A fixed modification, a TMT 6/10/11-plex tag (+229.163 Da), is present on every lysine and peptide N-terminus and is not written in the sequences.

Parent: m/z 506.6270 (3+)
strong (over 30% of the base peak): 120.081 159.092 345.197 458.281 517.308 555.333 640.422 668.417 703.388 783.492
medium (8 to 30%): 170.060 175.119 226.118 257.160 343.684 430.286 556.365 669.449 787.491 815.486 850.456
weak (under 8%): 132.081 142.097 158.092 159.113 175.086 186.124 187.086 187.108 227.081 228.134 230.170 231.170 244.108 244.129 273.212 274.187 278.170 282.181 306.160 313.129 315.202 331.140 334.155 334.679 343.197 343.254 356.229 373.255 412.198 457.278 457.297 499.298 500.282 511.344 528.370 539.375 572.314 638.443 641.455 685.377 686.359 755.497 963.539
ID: DLPLFWGSVVR
Reliability: 99%
Alternatives: none
Modifications: only the fixed ones | Formula: C70[13C]4H113N16[15N]O17 | Calculated mass: 1516.8605 Da | Precursor error: -0.9 ppm | Share of listed intensity explained: 82% | Backbone bonds with an ion: 9 of 10 | From protein: Serpin 4 (Spn42Da, Q7K8Y5) | Protein positions: 400-410 | Organism: Drosophila melanogaster | Precursor neutral mass: 1516.859 Da
Peaks accounted for: 458.281 = b2, 517.308 = y5, 668.417 = b4, 120.081 = immonium F, 159.092 = immonium W, 703.388 = y6, 345.197 = b1, 555.333 = b3, 640.422 = a4, 815.486 = b5, 850.456 = y7, 175.119 = y1, 430.286 = a2, 787.491 = a5, 343.684 = y6-NH3++, 257.160 = y2-NH3, 226.118 = int. GSV-H2O, 373.255 = y3, 230.170 = intact tag, 499.298 = y5-H2O, 306.160 = int. FW-CO, 244.129 = int. GSV, 274.187 = y2, 331.140 = int. WGS, 500.282 = y5-NH3, 334.155 = int. FW, 685.377 = y6-H2O, 158.092 = y1-NH3, 686.359 = y6-NH3, 343.197 = int. GSVV, 313.129 = int. WGS-H2O, 963.539 = y8, 356.229 = y3-NH3, 244.108 = int. WG, 187.108 = int. SV, 159.113 = int. SV-CO

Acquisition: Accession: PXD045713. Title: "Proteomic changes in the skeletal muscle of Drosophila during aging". Sample from Drosophila melanogaster. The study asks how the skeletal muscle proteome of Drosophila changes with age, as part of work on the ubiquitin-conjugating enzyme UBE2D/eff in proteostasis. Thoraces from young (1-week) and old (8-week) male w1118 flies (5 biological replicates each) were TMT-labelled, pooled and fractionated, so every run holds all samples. Sample details: run type: fraction series; strain: w1118; material: thorax (skeletal muscle), male; mixed conditions: age 1 week and 8 weeks; fraction: 12. Digestion of the proteins employed trypsin. For these measurements the instrument was Orbitrap Fusion and fragmentation was done by HCD.